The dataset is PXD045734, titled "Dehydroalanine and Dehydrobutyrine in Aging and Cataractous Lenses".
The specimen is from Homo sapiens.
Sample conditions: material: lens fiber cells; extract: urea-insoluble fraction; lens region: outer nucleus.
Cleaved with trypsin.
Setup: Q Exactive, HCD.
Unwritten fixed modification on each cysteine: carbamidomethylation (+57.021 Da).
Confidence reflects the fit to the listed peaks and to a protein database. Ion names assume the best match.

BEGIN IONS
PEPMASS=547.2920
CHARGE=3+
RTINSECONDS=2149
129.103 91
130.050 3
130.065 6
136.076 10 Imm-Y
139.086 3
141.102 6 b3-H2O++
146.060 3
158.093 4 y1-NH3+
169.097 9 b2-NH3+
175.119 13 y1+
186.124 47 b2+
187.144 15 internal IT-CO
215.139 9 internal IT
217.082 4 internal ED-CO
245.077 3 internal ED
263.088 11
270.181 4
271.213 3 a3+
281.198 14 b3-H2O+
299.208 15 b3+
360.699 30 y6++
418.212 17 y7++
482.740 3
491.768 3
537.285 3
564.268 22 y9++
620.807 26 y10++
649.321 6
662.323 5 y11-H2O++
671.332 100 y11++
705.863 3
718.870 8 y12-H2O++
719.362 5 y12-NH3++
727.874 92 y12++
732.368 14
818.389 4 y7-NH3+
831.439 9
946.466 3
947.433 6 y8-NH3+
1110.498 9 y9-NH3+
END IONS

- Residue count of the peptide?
  Length: 14 residues.

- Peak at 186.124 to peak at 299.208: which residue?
  Gap of 113.084 observed, consistent with residue mass 113.084 for leucine or isoleucine (L/I).

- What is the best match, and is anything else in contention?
  GKITLYEDRGFQGR (99%)

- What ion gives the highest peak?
  That's y11++ at m/z 671.332, in other words the last 11 residues (TLYEDRGFQGR), charge 2+.

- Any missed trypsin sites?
  The chain stayed uncut after K2 and R9, which makes 2.

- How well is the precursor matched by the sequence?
  The calculated value is m/z 547.2899, and the resulting error is +3.9 ppm.